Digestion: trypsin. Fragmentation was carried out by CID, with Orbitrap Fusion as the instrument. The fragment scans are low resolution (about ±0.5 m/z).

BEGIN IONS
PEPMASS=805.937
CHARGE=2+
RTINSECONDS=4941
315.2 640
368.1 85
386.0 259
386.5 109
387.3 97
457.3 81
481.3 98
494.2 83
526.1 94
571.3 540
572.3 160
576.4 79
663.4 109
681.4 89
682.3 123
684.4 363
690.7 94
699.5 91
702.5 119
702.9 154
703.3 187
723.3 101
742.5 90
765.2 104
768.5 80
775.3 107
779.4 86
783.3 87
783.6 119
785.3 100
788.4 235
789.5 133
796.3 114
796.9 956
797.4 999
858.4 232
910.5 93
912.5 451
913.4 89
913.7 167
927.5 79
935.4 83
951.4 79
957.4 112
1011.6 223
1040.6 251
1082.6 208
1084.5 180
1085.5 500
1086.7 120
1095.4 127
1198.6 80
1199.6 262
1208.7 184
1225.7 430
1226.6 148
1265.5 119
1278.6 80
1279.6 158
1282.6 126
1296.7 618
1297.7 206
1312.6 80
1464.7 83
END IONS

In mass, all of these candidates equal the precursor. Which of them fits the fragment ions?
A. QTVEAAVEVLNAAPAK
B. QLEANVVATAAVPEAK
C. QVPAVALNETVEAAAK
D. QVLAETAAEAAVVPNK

A, peptide QTVEAAVEVLNAAPAK. b and y ions matched to peaks: 16 for A, 1 for B, 1 for C and 4 for D.

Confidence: 0.99
Peak identities:
797.4  parent-H2O(2+)
315.2  y3
1296.7  b13
571.3  y6
912.5  y9
1225.7  b12
684.4  y7
1040.6  b10
1011.6  y10
1082.6  y11
1297.7  b13+i
1208.7  b12-NH3
1279.6  b13-NH3
1226.6  b12+i
1282.6  y13
682.3  b7-NH3
910.5  b9-NH3
699.5  b7
681.4  b7-H2O
913.4  y9+i
1464.7  b15
457.3  y5
1278.6  b13-H2O
927.5  b9